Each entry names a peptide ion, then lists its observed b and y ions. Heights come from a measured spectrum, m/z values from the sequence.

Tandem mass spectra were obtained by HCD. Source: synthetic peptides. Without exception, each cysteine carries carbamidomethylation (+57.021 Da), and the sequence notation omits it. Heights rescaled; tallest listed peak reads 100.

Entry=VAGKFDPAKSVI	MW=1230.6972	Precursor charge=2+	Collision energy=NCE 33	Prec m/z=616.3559
│ mass │ Relative intensity │ label │
│ 132.102 │ 15 │ y1 │
│ 171.113 │ 51 │ b2 │
│ 228.134 │ 8 │ b3 │
│ 231.170 │ 21 │ y2 │
│ 318.202 │ 2 │ y3 │
│ 356.229 │ 20 │ b4 │
│ 358.192 │ 3 │ b7++ │
│ 446.297 │ 22 │ y4 │
│ 457.758 │ 12 │ b9++ │
│ 501.274 │ 62 │ b10++ │
│ 502.792 │ 8 │ y9++ │
│ 503.298 │ 30 │ b5 │
│ 517.334 │ 5 │ y5 │
│ 531.303 │ 15 │ y10++ │
│ 550.809 │ 23 │ b11++ │
│ 566.822 │ 17 │ y11++ │
│ 614.387 │ 76 │ y6 │
│ 618.325 │ 100 │ b6 │
│ 715.377 │ 6 │ b7 │
│ 729.414 │ 14 │ y7 │
│ 786.414 │ 74 │ b8 │
│ 876.483 │ 22 │ y8 │
│ 914.509 │ 24 │ b9 │
│ 1001.541 │ 21 │ b10 │
│ 1004.578 │ 4 │ y9 │
│ 1061.599 │ 19 │ y10 │
│ 1100.610 │ 6 │ b11 │
│ 1132.636 │ 9 │ y11 │
//

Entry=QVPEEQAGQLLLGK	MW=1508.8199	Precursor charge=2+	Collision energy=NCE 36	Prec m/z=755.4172
│ mass │ Relative intensity │ label │
│ 147.113 │ 21 │ y1 │
│ 204.134 │ 100 │ y2 │
│ 228.134 │ 37 │ b2 │
│ 317.218 │ 74 │ y3 │
│ 325.187 │ 7 │ b3 │
│ 430.302 │ 37 │ y4 │
│ 543.386 │ 28 │ y5 │
│ 641.854 │ 27 │ y12++ │
│ 671.445 │ 11 │ y6 │
│ 728.466 │ 60 │ y7 │
│ 799.504 │ 49 │ y8 │
│ 927.562 │ 24 │ y9 │
│ 1056.605 │ 41 │ y10 │
│ 1185.647 │ 24 │ y11 │
│ 1282.700 │ 68 │ y12 │
//

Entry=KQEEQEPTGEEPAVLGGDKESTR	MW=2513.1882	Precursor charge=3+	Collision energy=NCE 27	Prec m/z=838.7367
│ mass │ Relative intensity │ label │
│ 175.119 │ 6 │ y1 │
│ 257.161 │ 8 │ b2 │
│ 310.672 │ 6 │ y5++ │
│ 363.199 │ 8 │ y3 │
│ 368.185 │ 3 │ y6++ │
│ 386.203 │ 6 │ b3 │
│ 396.696 │ 4 │ y7++ │
│ 425.207 │ 21 │ y8++ │
│ 481.749 │ 23 │ y9++ │
│ 492.241 │ 5 │ y4 │
│ 531.283 │ 17 │ y10++ │
│ 578.759 │ 10 │ b10++ │
│ 615.328 │ 93 │ y12++ │
│ 620.336 │ 12 │ y5 │
│ 643.281 │ 21 │ b11++ │
│ 643.305 │ 21 │ b5 │
│ 679.849 │ 8 │ y13++ │
│ 691.807 │ 13 │ b12++ │
│ 727.326 │ 30 │ b13++ │
│ 735.363 │ 4 │ y6 │
│ 772.347 │ 50 │ b6 │
│ 772.881 │ 6 │ y15++ │
│ 776.860 │ 18 │ b14++ │
│ 792.385 │ 21 │ y7 │
│ 833.402 │ 64 │ b15++ │
│ 849.406 │ 100 │ y8 │
│ 871.931 │ 71 │ y17++ │
│ 936.453 │ 11 │ y18++ │
│ 962.490 │ 65 │ y9 │
│ 970.448 │ 9 │ b8 │
│ 1000.482 │ 11 │ y19++ │
│ 1027.469 │ 5 │ b9 │
│ 1061.559 │ 19 │ y10 │
│ 1065.003 │ 8 │ y20++ │
│ 1129.525 │ 16 │ y21++ │
│ 1132.596 │ 7 │ y11 │
│ 1156.512 │ 16 │ b10 │
│ 1193.554 │ 8 │ y22++ │
│ 1229.648 │ 41 │ y12 │
│ 1285.554 │ 41 │ b11 │
│ 1358.691 │ 3 │ y13 │
│ 1453.644 │ 8 │ b13 │
│ 1552.713 │ 7 │ b14 │
│ 1665.797 │ 4 │ b15 │
//